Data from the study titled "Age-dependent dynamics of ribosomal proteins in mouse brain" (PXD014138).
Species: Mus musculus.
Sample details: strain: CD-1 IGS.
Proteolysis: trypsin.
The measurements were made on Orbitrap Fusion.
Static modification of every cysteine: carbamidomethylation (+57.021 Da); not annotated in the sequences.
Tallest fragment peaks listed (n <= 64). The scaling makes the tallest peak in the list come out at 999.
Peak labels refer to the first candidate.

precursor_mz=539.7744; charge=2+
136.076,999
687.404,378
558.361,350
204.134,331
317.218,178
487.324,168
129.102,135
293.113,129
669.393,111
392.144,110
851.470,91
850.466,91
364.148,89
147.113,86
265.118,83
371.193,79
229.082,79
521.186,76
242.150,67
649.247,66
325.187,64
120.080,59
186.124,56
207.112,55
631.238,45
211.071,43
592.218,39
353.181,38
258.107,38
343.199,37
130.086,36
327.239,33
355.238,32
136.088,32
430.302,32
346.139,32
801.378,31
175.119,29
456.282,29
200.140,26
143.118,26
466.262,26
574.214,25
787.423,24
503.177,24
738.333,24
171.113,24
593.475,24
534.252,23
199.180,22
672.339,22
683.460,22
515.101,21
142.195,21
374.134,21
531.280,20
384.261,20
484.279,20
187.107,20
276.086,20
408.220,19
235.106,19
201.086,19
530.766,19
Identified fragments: y1 +K = 147.113, y2 +G = 204.134, y3 +I = 317.218, y4 +L = 430.302, y5 +G = 487.324, y6 +A = 558.361, y7 +E = 687.404, y8 +Y = 850.466, b2 +[+27.9949]-EA = 229.082, b3 +Y = 392.144, b4 +E = 521.186, b6 +AG = 649.247, y1-H2O = 129.102, y1-NH3 = 130.086, y2-H2O = 186.124, y2-NH3 = 187.107, y7-H2O = 669.393, b2-H2O = 211.071, b3-H2O = 374.134, b4-H2O = 503.177, b5-H2O = 574.214, b6-H2O = 631.238, a2 = 201.086, a3 = 364.148, p-H2O(2+) = 530.766, int(GL-CO) = 143.118, int(GL) = 171.113, int(AY-CO) = 207.112, int(AY) = 235.106, int(AGL) = 242.150, int(EAG) = 258.107, int(YE-CO) = 265.118, int(YE) = 293.113, int(EAGL) = 371.193, imm. Y = 136.076, y8+i = 851.470
First choice: [+27.9949]-EAYEAGLIGK (prob. 85%)
Chemical formula: C48H75N11O17
Calculated mass: 1077.5342 Da
Precursor mass error: +0.0 ppm
Protein match: NADH dehydrogenase [ubiquinone] flavoprotein 1, mitochondrial (Ndufv1, Q91YT0)
Protein's organism: Mus musculus
Neutral mass: 1077.534 Da
Order not fixed by the main ion series: E1-A2